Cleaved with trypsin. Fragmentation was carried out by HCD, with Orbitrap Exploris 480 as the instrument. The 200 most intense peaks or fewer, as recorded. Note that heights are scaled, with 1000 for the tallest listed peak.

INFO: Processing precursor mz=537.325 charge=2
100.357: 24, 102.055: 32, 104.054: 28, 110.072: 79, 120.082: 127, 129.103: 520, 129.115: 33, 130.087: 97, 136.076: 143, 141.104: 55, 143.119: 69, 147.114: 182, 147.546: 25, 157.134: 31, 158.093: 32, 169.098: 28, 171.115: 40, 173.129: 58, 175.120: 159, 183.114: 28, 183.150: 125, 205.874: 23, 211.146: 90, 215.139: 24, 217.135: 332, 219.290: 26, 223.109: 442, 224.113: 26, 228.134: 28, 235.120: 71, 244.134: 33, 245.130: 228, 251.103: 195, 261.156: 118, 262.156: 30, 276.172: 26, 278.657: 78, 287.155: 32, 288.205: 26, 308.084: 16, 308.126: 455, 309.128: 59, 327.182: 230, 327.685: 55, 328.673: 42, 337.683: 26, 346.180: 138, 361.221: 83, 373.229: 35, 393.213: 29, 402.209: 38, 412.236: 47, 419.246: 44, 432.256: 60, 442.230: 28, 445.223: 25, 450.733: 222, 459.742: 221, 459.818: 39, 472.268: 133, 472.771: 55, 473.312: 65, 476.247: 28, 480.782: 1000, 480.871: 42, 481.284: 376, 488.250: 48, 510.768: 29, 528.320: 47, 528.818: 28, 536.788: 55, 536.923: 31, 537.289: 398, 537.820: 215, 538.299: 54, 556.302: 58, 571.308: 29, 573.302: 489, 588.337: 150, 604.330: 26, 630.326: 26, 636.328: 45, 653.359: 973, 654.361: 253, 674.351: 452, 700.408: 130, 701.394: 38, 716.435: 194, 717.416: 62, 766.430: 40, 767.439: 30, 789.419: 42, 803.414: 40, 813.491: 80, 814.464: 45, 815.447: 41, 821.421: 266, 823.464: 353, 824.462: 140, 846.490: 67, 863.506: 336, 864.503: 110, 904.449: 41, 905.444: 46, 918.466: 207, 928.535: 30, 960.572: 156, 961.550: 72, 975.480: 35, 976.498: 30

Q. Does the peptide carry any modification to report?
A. None to report.

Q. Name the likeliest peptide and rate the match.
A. LPFKDVLNK (almost certain, 99%)

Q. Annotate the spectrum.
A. F immonium 120.082; y1-H2O 129.103; y1-NH3 130.087; y1 147.114; a2 183.150; b2 211.146; y2-NH3 244.134; y2 261.156; int. PFK 373.229; y7 2+ 432.256; int. DVLN 442.230; y8-NH3 2+ 472.268; y8-NH3 2+ iso1 472.771; y4 473.312; y8 2+ 480.782; y8 2+ iso1 481.284; int. PFKD 488.250; precursor-H2O 2+ 528.320; precursor-H2O 2+ iso1 528.818; y5-NH3 571.308; y5 588.337; b6 700.408; y6 716.435; b7 813.491; y7 863.506; y7 iso1 864.503
Probably co-isolated: SYGLPHMLR, 2+, precursor 537.29. Ions: y1 175.120; b2 251.103; y2 288.205; b3 308.126; y3 419.246; y4 556.302; y5 653.359; y7 823.464